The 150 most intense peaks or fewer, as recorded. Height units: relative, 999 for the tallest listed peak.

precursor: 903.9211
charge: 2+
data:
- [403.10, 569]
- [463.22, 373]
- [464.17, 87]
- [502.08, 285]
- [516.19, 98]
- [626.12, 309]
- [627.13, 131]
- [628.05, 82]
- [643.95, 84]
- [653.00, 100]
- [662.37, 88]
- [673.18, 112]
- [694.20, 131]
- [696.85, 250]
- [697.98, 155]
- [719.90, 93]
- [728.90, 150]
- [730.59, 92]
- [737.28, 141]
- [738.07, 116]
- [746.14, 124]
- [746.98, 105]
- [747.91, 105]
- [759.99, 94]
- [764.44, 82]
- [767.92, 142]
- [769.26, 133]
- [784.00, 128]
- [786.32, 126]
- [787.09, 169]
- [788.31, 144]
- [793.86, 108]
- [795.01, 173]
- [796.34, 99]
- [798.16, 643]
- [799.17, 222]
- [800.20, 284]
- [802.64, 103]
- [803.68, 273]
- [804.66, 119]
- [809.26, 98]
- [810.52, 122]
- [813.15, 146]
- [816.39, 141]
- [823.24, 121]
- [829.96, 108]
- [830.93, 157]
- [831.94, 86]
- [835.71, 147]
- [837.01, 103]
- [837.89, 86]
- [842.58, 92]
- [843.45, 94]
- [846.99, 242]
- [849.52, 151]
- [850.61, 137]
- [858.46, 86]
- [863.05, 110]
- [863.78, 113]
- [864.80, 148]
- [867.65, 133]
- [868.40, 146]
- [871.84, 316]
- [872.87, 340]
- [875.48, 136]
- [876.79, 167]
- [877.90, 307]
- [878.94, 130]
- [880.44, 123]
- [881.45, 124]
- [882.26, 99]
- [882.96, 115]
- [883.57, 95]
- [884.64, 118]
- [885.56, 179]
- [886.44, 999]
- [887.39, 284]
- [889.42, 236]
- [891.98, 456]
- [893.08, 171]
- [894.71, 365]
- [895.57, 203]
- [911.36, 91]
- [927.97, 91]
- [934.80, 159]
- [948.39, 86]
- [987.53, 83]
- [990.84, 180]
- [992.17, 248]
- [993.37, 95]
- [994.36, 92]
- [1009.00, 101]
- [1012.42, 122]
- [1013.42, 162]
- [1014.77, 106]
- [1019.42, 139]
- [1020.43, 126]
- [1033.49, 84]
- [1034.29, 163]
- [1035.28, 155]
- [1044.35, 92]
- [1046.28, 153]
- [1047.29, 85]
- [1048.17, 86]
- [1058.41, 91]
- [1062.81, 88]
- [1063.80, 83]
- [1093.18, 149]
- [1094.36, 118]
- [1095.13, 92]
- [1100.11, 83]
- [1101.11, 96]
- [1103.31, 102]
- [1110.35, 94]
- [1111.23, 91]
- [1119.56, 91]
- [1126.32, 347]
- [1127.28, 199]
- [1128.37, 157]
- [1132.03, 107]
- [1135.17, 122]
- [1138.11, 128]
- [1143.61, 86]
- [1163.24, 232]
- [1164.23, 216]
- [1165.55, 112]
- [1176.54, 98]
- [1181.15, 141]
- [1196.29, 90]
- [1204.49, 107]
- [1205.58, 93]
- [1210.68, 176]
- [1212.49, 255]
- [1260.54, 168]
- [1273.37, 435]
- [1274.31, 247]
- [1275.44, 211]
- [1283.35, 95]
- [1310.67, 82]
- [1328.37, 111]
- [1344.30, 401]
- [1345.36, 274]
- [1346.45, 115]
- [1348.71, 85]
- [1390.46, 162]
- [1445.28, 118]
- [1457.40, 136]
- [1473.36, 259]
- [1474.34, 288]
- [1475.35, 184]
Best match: WFEAM[Oxidation]NTLTAYTNTK
Probability correct: 0.99
Modified residues: oxidation on M5
Calculated mass: 1805.8294 Da
Intensity explained: 20%
Backbone bonds with an ion: 9 of 14
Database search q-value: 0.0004
From protein: GST N-terminal domain-containing protein (KP509_26G020600, A0A8T2RK72)
Species: Ceratopteris richardii
Neutral mass: 1805.828 Da
Identified fragments:
463.22 → y(4)+ or b(3)+
626.12 → y(5)+
627.13 → y(5)+ 13C
795.01 → b(6)+
798.16 → y(7)+
799.17 → y(7)+ 13C
894.71 → prec-H2O++
911.36 → y(8)+
1012.42 → y(9)+
1110.35 → b(9)+
1126.32 → y(10)+
1127.28 → y(10)+ 13C
1273.37 → y(11)+
1274.31 → y(11)+ 13C
1344.30 → y(12)+ or b(11)+
1445.28 → b(12)+
1473.36 → y(13)+
1474.34 → y(13)+ 13C

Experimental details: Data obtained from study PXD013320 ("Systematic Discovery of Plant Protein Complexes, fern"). Source species: Ceratopteris richardii. Recorded for this sample: run type: fraction series; material: frond extract; extract: native extract, size exclusion chromatography. Cleaved with trypsin. Acquisition was done on Orbitrap Fusion. Fragment m/z values are accurate only to about 0.5.